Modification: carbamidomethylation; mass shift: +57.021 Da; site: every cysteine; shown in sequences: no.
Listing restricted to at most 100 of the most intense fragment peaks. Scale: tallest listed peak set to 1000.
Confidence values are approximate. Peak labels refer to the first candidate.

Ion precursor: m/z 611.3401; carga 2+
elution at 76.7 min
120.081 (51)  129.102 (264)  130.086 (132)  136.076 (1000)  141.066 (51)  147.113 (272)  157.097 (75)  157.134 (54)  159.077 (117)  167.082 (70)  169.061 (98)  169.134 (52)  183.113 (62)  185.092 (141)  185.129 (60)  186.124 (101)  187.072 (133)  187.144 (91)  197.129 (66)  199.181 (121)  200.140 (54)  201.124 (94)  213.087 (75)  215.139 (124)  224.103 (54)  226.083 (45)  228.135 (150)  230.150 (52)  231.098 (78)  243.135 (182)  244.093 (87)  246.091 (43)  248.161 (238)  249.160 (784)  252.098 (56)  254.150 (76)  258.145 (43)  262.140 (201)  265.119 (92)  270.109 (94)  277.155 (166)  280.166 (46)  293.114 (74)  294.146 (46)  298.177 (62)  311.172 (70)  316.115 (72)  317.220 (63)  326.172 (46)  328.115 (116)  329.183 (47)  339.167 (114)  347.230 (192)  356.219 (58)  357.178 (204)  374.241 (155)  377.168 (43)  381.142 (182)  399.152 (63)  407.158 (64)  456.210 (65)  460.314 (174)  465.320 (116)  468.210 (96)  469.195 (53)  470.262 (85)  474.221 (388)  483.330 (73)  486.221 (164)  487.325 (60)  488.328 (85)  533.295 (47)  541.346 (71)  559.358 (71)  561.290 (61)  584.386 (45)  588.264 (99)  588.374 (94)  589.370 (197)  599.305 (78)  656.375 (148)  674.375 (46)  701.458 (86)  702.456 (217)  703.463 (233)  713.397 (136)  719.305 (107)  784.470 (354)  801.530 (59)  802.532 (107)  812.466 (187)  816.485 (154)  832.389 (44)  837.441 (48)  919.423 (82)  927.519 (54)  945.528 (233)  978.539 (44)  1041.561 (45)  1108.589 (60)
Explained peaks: 129.10 -> y1-H2O, 130.09 -> y1-NH3, 136.08 -> imm(Y), 147.11 -> y1, 230.15 -> y2-H2O, 248.16 -> y2, 249.16 -> a2, 277.16 -> b2, 339.17 -> internal ENL-H2O, 347.23 -> y3, 356.22 -> internal LEI, 357.18 -> internal ENL, 407.16 -> internal YEN, 460.31 -> y4, 470.26 -> internal NLEI, 486.22 -> internal ENLE, 816.49 -> y7, 927.52 -> y8-H2O, 945.53 -> y8, 1108.59 -> y9
Candidate peptides:
#1 LYENLEIVTK - confident
PTMs: none; Formula: C56H92N12O18; Calculated mass: 1220.6653 Da; Precursor mass error: +0.3 ppm; Backbone bonds with an ion: 7 of 9; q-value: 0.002; Organism: Fusobacterium nucleatum

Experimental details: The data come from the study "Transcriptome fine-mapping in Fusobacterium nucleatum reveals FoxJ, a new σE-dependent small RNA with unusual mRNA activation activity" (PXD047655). Biological source: Fusobacterium nucleatum subsp. nucleatum ATCC 23726. Recorded for this sample: strain: ATCC 23726; material: cells; genome: NZ_CP028109.1. Proteins were cut into peptides with trypsin. Fragmentation was carried out by HCD, with Orbitrap Fusion as the instrument.